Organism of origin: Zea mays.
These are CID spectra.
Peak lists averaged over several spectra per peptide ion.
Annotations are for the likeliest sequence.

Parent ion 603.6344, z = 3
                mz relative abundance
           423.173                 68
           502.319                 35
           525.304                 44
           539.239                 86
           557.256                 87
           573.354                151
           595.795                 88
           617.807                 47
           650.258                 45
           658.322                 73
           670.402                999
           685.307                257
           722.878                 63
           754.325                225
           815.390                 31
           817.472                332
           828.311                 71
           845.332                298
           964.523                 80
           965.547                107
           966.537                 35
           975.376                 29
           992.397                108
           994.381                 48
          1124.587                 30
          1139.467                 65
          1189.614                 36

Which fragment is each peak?
502.319 y(4)
573.354 y(5)
670.402 y(6)
817.472 y(7)
964.523 y(8)
1124.587 y(9)
557.256 b(5)
685.307 b(6)
845.332 b(7)
423.173 b(7)^2
992.397 b(8)
1139.467 b(9)
617.807 y(10)-18^2
539.239 b(5)-18
828.311 b(7)-17
975.376 b(8)-17

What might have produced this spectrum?
- KDDPTQC[Carbamidomethyl]FFPAELIK | 99%

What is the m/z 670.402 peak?
For m/z 670.402, the assignment is y(6): the last 6 residues (PAELIK), charge 1+.

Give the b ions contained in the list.
b5, b6, b7, b8 and b9.

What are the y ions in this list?
y4, y5, y6, y7, y8 and y9.